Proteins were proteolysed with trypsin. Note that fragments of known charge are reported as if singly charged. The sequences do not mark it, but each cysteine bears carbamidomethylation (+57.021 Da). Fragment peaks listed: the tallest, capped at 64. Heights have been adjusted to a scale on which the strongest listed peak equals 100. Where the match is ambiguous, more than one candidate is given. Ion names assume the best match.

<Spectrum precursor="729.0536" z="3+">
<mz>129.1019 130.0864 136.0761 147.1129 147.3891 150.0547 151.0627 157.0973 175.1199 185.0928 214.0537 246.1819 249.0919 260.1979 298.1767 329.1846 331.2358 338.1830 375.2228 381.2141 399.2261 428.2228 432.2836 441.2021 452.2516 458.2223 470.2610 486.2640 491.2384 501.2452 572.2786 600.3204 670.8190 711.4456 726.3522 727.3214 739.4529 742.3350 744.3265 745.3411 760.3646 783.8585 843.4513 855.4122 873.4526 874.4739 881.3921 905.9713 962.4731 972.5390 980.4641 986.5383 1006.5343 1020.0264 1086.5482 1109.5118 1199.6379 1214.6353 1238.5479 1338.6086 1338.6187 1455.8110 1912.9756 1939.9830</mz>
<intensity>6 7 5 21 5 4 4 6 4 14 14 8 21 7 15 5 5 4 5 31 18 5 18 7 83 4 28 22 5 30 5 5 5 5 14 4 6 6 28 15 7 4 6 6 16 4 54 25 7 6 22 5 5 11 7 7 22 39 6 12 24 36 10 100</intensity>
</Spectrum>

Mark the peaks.
y1 +K: 147.1129
y2 +V: 246.1819
y3 +E: 375.2228
y8²⁺: 486.2640
y9 +D: 1086.5482
y10 +I: 1199.6379
y10²⁺: 600.3204
b5: 501.2452
b6 +A: 572.2786
b8 +ST: 760.3646
b9 +L: 873.4526
b10 +I: 986.5383
b12 +ID: 1214.6353
b17²⁺: 905.9713
b18 +E: 1939.9830
b19²⁺ +V: 1020.0264
y1-H2O: 129.1019
y1-NH3: 130.0864
y7-NH3: 855.4122
y19-NH3²⁺: 1006.5343
b9-H2O²⁺: 428.2228
internal PDEV: 441.2021

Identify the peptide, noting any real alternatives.
RAASN(+0.98)ASTLIIDVREPDEVK
ID confidence: strong

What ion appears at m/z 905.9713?
The ion b17²⁺ gives the peak at m/z 905.9713; it corresponds to the first 17 residues (RAASNASTLIIDVREPD), charge 2+.